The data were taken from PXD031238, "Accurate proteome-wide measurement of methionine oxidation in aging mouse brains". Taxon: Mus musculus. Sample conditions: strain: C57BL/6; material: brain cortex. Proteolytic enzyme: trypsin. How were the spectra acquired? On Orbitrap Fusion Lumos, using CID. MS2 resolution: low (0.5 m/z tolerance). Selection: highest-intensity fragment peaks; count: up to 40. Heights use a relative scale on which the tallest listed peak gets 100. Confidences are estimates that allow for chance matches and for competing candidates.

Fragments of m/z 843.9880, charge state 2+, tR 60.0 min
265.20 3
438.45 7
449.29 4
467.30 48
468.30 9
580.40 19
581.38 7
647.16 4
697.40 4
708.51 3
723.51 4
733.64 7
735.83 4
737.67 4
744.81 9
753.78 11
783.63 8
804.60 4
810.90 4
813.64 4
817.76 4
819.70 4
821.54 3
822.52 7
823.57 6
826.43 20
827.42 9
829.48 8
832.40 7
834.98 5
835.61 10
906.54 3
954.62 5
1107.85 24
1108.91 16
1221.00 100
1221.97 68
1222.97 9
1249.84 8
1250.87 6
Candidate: KPVIPVVSSTVLPSTY (confidence 80%); or none of these (confidence 20%)
Precursor neutral mass: 1685.961 Da
Assignments: 467.30 -> y4; 580.40 -> y5 +L; 954.62 -> y9; 1249.84 -> y12 +PVV; 438.45 -> b4; 733.64 -> b7 +PVV; 1107.85 -> b11; 1221.00 -> b12 +L; 753.78 -> b15^2 +PST; 265.20 -> y2-H2O; 449.29 -> y4-H2O; 744.81 -> b15-H2O^2; 468.30 -> y4 13C; 581.38 -> y5 13C; 1108.91 -> b11 13C; 1221.97 -> b12 13C; 1250.87 -> y12 13C